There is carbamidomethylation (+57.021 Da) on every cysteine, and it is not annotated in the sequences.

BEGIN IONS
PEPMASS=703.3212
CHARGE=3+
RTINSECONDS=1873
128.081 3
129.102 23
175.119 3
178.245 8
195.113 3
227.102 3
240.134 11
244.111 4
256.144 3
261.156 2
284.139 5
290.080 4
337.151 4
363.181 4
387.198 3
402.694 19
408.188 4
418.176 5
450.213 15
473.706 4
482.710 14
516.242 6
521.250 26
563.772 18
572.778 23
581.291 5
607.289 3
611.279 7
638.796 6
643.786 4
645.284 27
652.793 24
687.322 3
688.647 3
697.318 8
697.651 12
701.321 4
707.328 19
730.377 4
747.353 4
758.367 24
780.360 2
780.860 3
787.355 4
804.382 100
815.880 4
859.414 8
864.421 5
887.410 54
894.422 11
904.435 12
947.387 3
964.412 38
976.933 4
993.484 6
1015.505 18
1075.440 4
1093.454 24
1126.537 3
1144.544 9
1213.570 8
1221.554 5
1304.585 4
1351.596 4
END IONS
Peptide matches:
  RTEEEIEKECPWASMGR - 99%
Mods: only the fixed ones; Theoretical neutral mass: 2106.9463 Da; Intensity explained: 79%; Bonds covered: 13 of 16; Order not fixed by the main ion series: R1-E3, M15-G16
Peak labels: 175.119: y1 | 256.144: int(PW-28) | 284.139: int(PW) | 290.080: int(EC) | 363.181: y3 | 387.198: b3 | 402.694: y7^2 | 418.176: int(KEC) | 450.213: y4 | 473.706: y8-18^2 | 482.710: y8^2 | 516.242: b4 | 521.250: y5 | 563.772: b9-18^2 | 572.778: b9^2 | 611.279: y10^2 | 643.786: b10-18^2 | 645.284: b5 | 652.793: b10^2 | 697.318: parent-18^3 | 697.651: parent-17^3 | 701.321: b11^2 | 707.328: y6 | 730.377: a6 | 758.367: b6 | 787.355: y7-17 | 804.382: y7 | 859.414: a7 | 887.410: b7 | 947.387: y8-17 | 964.412: y8 | 1015.505: b8 | 1075.440: y9-18 | 1093.454: y9 | 1126.537: b9-18 | 1144.544: b9 | 1221.554: y10 | 1304.585: b10

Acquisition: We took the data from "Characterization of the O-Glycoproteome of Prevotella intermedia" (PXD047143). The sample was taken from Prevotella intermedia ATCC 25611 = DSM 20706. The digesting enzyme was trypsin. Instrument of acquisition: Orbitrap Fusion Lumos.